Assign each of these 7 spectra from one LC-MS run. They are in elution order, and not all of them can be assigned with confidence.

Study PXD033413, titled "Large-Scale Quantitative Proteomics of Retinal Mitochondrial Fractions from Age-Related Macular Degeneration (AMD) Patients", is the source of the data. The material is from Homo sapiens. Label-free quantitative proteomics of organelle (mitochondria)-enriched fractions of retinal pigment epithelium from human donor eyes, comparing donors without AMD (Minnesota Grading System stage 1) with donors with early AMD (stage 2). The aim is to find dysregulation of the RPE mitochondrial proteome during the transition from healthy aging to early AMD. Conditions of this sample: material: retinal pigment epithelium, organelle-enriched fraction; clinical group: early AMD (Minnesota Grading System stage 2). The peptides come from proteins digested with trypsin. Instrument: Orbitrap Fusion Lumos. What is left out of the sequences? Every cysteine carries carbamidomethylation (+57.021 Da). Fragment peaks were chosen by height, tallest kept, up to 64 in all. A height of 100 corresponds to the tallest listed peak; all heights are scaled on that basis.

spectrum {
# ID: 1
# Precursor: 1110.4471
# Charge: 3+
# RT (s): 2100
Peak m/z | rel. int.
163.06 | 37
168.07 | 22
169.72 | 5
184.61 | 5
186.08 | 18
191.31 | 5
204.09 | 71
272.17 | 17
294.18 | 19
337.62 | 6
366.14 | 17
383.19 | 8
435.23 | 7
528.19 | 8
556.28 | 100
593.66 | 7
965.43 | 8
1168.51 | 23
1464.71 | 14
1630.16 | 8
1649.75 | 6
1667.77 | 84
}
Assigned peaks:
y2	272.17
y3	435.23
y8	965.43
b4-H2O	383.19
HexNAc-2H2O oxonium	168.07
HexNAc-H2O oxonium	186.08
HexNAc oxonium	204.09
HexHexNAc oxonium	366.14
Hex2HexNAc oxonium	528.19
Y0	1464.71
Y1	1667.77
Candidate: EASIVGEN[Glycan:HexNAc2Hex9]ETYPR, probability 90%

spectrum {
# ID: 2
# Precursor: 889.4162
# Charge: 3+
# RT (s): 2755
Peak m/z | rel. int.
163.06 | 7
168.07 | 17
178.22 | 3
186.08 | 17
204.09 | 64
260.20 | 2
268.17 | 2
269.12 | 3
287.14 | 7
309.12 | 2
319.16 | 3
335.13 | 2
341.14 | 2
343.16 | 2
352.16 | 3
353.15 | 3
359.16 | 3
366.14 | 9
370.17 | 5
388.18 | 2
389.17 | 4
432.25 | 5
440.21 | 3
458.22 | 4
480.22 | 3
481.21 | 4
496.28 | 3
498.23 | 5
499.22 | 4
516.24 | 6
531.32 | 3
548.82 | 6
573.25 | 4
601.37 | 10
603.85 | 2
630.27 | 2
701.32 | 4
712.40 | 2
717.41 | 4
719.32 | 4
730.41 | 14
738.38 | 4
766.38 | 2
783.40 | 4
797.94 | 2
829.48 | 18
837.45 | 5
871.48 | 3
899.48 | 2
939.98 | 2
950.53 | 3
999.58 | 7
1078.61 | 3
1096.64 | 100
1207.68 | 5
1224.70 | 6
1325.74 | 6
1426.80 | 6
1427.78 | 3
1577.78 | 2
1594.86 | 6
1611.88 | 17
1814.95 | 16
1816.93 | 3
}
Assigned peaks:
y2	260.20
y6	601.37
y7	730.41
y8	829.48
y10	999.58
y11	1096.64
y11++	548.82
y12	1224.70
y13	1325.74
y14	1426.80
b3	287.14
b4	388.18
b5	516.24
b8	783.40
y7-H2O	712.40
y12-NH3	1207.68
y12-H2O++	603.85
b3-H2O	269.12
b4-H2O	370.17
b5-H2O	498.23
b5-NH3	499.22
b8-NH3	766.38
HexNAc-2H2O oxonium	168.07
HexNAc-H2O oxonium	186.08
HexNAc oxonium	204.09
HexHexNAc oxonium	366.14
Y0	1611.88
Y1	1814.95
PGI internal	268.17
VEGG internal	343.16
PGIVE internal	496.28
Candidate: AN[Glycan:HexNAc2Hex4]TTQPGIVEGGQVLK, probability 90%

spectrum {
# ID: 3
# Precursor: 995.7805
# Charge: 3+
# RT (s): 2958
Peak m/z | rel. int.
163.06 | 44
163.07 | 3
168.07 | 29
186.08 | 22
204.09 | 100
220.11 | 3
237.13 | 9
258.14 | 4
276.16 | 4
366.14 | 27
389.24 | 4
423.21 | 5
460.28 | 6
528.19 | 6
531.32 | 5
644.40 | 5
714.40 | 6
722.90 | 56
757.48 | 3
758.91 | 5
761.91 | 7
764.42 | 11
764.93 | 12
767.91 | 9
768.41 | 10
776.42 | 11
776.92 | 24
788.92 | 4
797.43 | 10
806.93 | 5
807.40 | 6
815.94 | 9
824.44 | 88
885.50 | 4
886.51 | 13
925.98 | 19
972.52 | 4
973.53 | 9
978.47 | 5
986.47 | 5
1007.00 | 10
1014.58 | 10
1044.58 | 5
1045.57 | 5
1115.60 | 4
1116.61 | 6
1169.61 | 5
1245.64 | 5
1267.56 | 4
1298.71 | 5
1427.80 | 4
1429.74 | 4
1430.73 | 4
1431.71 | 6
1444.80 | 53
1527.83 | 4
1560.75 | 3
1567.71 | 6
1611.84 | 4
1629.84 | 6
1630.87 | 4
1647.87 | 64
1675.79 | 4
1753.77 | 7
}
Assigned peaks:
y2	276.16
y3	389.24
y4	460.28
y5	531.32
y6	644.40
y7	757.48
y9	1014.58
b12	1298.71
y2-H2O	258.14
HexNAc-2H2O oxonium	168.07
HexNAc-H2O oxonium	186.08
HexNAc oxonium	204.09
HexHexNAc oxonium	366.14
Hex2HexNAc oxonium	528.19
Y0++	722.90
Y1++	824.44
Y2++	925.98
Y3++	1007.00
Y0	1444.80
Y1	1647.87
Candidate: N[Glycan:HexNAc2Hex7]STKQEILAALEK, probability 90%

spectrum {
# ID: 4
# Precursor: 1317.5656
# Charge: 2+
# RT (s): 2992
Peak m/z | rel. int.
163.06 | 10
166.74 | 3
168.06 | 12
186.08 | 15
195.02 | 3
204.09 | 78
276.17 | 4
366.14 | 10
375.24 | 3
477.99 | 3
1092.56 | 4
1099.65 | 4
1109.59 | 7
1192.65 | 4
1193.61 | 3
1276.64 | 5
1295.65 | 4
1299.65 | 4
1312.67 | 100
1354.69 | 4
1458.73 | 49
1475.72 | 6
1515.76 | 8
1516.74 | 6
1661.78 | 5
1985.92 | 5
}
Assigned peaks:
y2	276.17
y3	375.24
HexNAc-2H2O oxonium	168.06
HexNAc-H2O oxonium	186.08
HexNAc oxonium	204.09
HexHexNAc oxonium	366.14
Y0	1109.59
Y1	1312.67
Y1+Fuc	1458.73
Y2	1515.76
Y2+Fuc	1661.78
Candidate: GSLSYLN[Glycan:HexNAc2Hex6Fuc1]VTR, probability 90%

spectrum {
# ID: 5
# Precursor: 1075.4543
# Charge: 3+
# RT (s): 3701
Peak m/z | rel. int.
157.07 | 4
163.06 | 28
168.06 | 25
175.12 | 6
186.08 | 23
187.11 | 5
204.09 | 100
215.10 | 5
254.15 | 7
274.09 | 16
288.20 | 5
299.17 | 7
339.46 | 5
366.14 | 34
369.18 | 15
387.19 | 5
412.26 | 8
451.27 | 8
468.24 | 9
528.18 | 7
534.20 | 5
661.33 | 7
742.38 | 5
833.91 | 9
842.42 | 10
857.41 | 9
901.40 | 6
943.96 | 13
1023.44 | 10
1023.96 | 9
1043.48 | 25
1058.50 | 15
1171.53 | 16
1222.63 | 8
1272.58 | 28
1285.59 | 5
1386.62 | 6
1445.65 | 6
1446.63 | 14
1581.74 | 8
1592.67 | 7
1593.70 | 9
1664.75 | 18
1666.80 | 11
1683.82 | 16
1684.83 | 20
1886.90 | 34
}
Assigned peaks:
y1	175.12
y2	288.20
y3	451.27
y5	742.38
y6	857.41
y8	1043.48
y9	1171.53
y10	1272.58
b3	299.17
b4	412.26
HexNAc-2H2O oxonium	168.06
HexNAc-H2O oxonium	186.08
HexNAc oxonium	204.09
HexHexNAc oxonium	366.14
Hex2HexNAc oxonium	528.18
Y0++	842.42
Y1++	943.96
Y0	1683.82
Y1	1886.90
Y0 iso1	1684.83
Candidate: LAN[Glycan:HexNAc2Hex7]LTQGEDQYYLR, probability 90%

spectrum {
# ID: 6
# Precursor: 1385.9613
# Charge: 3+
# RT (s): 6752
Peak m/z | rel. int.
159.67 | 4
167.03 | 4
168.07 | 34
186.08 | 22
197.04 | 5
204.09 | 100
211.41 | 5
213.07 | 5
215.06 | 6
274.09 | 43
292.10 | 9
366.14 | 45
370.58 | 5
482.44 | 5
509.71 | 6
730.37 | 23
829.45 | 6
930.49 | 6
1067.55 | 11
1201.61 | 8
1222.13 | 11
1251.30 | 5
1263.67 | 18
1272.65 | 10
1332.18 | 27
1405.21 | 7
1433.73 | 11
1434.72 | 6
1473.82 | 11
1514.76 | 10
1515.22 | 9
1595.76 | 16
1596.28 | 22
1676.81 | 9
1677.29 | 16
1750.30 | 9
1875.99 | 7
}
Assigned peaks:
y6	730.37
y7	829.45
y8	930.49
y9	1067.55
y11	1263.67
y13	1473.82
HexNAc-2H2O oxonium	168.07
HexNAc-H2O oxonium	186.08
HexNAc oxonium	204.09
NeuAc-H2O oxonium	274.09
NeuAc oxonium	292.10
HexHexNAc oxonium	366.14
Y1++	1332.18
Y1+Fuc++	1405.21
Y2++	1433.73
Y3++	1514.76
Y4++	1595.76
Y5++	1676.81
Candidate: FNPN[Glycan:HexNAc3Hex4Fuc1NeuAc1]ISWQPIPVHTVPITEDR at M+1, probability 90%

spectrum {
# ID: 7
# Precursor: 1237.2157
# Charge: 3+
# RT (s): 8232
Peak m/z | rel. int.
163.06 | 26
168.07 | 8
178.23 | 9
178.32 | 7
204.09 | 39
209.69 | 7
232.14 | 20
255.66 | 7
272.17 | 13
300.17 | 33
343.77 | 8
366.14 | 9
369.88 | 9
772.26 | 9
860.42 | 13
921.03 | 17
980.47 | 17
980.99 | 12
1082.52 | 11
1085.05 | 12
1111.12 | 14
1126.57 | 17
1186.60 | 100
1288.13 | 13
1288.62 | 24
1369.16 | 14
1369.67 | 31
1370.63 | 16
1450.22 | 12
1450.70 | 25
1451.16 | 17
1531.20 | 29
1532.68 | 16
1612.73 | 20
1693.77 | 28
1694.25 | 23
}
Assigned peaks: no assignments
Candidate: no peptide assigned